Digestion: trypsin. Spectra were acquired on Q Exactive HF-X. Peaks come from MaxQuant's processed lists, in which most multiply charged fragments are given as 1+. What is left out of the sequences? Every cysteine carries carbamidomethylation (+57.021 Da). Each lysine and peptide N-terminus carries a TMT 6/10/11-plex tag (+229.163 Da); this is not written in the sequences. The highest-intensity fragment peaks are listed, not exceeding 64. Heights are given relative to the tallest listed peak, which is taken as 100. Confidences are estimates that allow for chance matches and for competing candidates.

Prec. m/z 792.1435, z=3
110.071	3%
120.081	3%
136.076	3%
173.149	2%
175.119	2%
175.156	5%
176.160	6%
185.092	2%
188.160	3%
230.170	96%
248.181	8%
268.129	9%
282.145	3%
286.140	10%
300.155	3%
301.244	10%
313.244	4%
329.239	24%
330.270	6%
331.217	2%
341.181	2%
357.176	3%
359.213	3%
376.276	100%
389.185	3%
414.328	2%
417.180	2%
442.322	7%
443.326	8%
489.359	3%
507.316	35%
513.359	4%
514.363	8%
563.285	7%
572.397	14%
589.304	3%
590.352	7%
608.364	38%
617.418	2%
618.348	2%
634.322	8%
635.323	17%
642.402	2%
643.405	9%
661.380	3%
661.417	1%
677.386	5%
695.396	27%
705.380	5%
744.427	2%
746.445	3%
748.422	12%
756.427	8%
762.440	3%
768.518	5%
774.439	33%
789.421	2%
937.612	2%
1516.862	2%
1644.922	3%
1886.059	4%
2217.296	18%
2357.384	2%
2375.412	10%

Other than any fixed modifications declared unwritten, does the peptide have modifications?
No modifications to list.

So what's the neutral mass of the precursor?
By the relation M = (m/z − 1.00728) × 3, M is 2373.409 Da.

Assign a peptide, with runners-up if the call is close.
ETELSLQKEQLQLK
Reliability: almost certain, 99%

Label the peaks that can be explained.
376.276: y1 +K
489.359: y2 +L
617.418: y3 +Q
359.213: b1 +E
589.304: b3 +TE
789.421: b5 +LS
1516.862: b9
1644.922: b10 +Q
1886.059: b12 +LQ
331.217: a1
230.170: intact tag

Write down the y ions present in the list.
y1, y2 and y3.

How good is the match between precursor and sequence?
The theoretical m/z is 792.1435, which gives an error of 0.0 ppm.

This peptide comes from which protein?
Tripartite motif-containing protein 29 (TRIM29, Q14134), residues 268 to 281.

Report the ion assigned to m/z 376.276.
m/z 376.276 is assigned as y1, that is, the last residue (K), charge 1+.